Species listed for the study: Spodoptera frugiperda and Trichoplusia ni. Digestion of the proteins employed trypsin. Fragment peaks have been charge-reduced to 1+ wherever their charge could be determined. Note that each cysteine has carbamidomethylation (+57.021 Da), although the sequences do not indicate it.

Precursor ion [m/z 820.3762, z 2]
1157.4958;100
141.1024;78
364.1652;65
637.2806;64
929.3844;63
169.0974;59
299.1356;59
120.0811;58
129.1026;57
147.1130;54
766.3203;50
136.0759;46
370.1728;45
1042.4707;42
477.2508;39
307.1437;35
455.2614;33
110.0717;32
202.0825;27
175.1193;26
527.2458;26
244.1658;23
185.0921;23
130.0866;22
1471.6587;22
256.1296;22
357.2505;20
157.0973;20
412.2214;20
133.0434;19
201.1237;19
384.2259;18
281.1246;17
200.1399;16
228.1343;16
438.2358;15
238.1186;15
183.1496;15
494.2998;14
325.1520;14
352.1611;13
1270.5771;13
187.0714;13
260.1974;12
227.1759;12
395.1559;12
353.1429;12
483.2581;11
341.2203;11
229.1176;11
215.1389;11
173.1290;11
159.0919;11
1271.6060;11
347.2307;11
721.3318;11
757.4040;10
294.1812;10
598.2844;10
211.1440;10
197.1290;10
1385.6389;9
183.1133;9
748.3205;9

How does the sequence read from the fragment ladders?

Neutral precursor mass: 1638.738 Da, from m/z 820.3762 at charge 2+.

Beginning at water plus a proton (19.018), read the y ions from the C-terminus:
y1 147.1130: +128.0952 = K
y2 307.1437: +160.0307 = C(+57.02)
y3 364.1652: +57.0215 = G
y4 477.2508: +113.0856 = L/I
y5 637.2806: +160.0298 = C(+57.02)
y6 766.3203: +129.0397 = E
y7 929.3844: +163.0641 = Y
y8 1042.4707: +113.0863 = L/I
y9 1157.4958: +115.0251 = D
y10 1270.5771: +113.0813 = L/I
y12 1471.6587: +201.0816 = possibly N + S
MH+ - last y ion: 168.09 = possibly A + P

The b series is read from the N-terminus and starts from a proton (1.007):
b2 169.0974: +168.0901 = possibly A + P
b3 256.1296: +87.0322 = S
b4 370.1728: +114.0432 = N
b5 483.2581: +113.0853 = L/I
b6 598.2844: +115.0263 = D

The steps fix [168.0901]SNLDLYECLGCK, where a mass stands for residues that they leave open. Each L may be isoleucine.

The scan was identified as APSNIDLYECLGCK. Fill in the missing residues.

168.0901 Da is AP, whose residues add up to 168.090.
Whole peptide: calculated 1638.738 Da, measured 1638.738.

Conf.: near certain
Peak assignments:
| m/z | ion |
|---|---|
| 129.1026 | y(1)-18 |
| 130.0866 | y(1)-17 |
| 133.0434 | Imm-C(cam) |
| 136.0759 | Imm-Y |
| 141.1024 | a(2) |
| 147.1130 | y(1) |
| 157.0973 | int PS-28 |
| 169.0974 | b(2) |
| 185.0921 | int PS |
| 201.1237 | int ID-28 |
| 202.0825 | int SN |
| 228.1343 | a(3) |
| 229.1176 | int ID |
| 238.1186 | b(3)-18 |
| 256.1296 | b(3) |
| 281.1246 | int PSN-18 |
| 299.1356 | int PSN |
| 307.1437 | y(2) |
| 352.1611 | b(4)-18 |
| 353.1429 | b(4)-17 |
| 364.1652 | y(3) |
| 370.1728 | b(4) |
| 412.2214 | int PSNI |
| 455.2614 | a(5) |
| 477.2508 | y(4) |
| 483.2581 | b(5) |
| 527.2458 | int PSNID |
| 598.2844 | b(6) |
| 637.2806 | y(5) |
| 766.3203 | y(6) |
| 929.3844 | y(7) |
| 1042.4707 | y(8) |
| 1157.4958 | y(9) |
| 1270.5771 | y(10) |
| 1471.6587 | y(12) |